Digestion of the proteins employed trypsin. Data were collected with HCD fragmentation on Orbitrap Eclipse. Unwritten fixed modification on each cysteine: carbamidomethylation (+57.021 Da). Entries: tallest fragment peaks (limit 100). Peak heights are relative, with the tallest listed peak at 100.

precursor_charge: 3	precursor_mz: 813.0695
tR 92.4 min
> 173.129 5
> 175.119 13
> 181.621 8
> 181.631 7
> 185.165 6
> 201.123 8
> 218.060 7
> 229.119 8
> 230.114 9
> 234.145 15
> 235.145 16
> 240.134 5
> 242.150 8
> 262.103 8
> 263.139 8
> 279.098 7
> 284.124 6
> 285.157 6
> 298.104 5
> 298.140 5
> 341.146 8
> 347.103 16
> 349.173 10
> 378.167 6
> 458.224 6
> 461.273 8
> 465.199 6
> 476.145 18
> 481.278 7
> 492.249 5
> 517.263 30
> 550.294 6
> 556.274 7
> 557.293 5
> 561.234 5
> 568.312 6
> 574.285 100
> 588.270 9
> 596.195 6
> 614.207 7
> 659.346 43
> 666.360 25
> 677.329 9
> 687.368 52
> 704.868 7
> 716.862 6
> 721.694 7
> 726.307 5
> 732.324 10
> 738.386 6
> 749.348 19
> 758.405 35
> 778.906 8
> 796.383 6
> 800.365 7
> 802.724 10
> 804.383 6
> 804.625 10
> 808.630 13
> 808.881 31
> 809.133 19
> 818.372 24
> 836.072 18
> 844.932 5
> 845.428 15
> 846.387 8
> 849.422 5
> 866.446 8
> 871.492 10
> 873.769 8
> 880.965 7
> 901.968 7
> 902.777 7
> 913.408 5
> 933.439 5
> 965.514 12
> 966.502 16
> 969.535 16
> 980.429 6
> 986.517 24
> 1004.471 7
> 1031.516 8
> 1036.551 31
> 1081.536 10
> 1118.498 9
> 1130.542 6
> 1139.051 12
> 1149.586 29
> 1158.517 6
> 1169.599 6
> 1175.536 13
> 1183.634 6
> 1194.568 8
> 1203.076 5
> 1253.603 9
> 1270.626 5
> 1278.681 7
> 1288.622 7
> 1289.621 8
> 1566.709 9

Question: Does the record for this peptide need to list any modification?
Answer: No, there is none to report.

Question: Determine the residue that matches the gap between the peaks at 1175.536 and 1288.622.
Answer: The gap amounts to 113.086; the matching residue is leucine or isoleucine (L/I) at residue mass 113.084.

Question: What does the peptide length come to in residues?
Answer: 24 residues long.

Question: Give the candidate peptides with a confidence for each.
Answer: YVDSLGNPSANGLYDLALGPADSK (confidence 0.99)

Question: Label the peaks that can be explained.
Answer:
234.145,y2
349.173,y3
517.263,y5
574.285,y6
687.368,y7
758.405,y8
871.492,y9
986.517,y10
1149.586,y11
844.932,y17^2+
263.139,b2
378.167,b3
465.199,b4
749.348,b7
933.439,b9
1004.471,b10
1175.536,b12
1288.622,b13
1566.709,b15
556.274,y6-H2O
732.324,b7-NH3
1158.517,b12-NH3
235.145,a2
242.150,int(ALG)
284.124,int(PAD)
285.157,int(LGN)
341.146,int(GPAD)
1289.621,b13 isotope
Likely also present: CGEEIAVQFVDMVK [z=2] - b2 218.060, b3 347.103, b4 476.145, y4 492.249, y6 738.386, y7 866.446, y8 965.514, y9 1036.551, y11 1278.681